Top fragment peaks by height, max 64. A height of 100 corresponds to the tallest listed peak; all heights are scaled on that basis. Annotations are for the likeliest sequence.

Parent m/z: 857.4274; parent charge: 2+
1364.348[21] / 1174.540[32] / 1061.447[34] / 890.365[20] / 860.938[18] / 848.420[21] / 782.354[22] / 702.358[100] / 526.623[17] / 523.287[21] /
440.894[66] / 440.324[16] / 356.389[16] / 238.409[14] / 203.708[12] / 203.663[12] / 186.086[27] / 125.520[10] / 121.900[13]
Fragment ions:
- y6, 702.358
- y9, 1061.447
- y10, 1174.540
- b5-17, 523.287
- p-18(2+), 848.420
- int GQ, 186.086
First choice: QLGQLLDEDPALMDR
Match probability: 0.60
Observed mass: 1712.840 Da

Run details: Sample species: Arabidopsis thaliana. The sample: strain: Col-0; extract: anti-YFP co-immunoprecipitate. Peptides were produced with trypsin as the protease. Spectra from Q Exactive. Fragment m/z values are singly charged equivalents where a charge could be assigned, and as recorded otherwise.